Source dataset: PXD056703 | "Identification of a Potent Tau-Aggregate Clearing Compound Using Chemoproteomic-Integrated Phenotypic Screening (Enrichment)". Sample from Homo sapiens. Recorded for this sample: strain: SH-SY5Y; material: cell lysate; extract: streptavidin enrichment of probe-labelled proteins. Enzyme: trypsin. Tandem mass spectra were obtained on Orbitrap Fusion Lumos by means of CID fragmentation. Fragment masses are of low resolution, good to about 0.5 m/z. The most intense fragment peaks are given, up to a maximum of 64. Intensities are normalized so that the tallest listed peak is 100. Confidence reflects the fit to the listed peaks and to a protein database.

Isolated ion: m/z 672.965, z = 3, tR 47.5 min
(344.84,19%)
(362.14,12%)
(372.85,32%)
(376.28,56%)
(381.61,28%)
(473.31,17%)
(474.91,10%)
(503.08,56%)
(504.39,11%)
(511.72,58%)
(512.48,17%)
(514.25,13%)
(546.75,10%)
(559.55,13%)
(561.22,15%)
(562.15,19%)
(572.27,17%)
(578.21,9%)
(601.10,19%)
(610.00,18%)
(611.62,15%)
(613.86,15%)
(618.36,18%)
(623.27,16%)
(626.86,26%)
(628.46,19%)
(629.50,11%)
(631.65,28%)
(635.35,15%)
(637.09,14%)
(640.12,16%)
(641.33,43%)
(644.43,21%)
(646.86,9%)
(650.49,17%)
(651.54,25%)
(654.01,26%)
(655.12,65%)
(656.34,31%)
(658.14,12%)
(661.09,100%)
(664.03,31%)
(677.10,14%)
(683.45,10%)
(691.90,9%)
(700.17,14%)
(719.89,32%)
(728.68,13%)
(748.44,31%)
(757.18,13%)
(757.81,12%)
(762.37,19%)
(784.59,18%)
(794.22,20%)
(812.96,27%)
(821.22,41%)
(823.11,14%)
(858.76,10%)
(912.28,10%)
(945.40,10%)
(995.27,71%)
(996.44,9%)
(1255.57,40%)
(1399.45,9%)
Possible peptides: {"MGGGGAM(ox)NMGDPYGSGGQK(tmt)": 0.65, "MGGGGAMNM(ox)GDPYGSGGQK(tmt)": 0.25, "M(ox)GGGGAMNMGDPYGSGGQK(tmt)": 0.05}
Source protein: Splicing factor, proline- and glutamine-rich (SFPQ, P23246)
Location: 612-630
Taxon: Homo sapiens
Neutral mass: 2015.873 Da
Annotated peaks, taking the likeliest candidate:
mz,ion
376.28,y1
504.39,y2
561.22,y3
618.36,y4
762.37,y6
511.72,y8++
794.22,y13++
578.21,b7
823.11,b9
995.27,b11
546.75,b12++
1255.57,b13
628.46,b13++
1399.45,b15
700.17,b15++
728.68,b16++
757.18,b17++
821.22,b18++
748.44,b17-H2O++
996.44,b11 iso1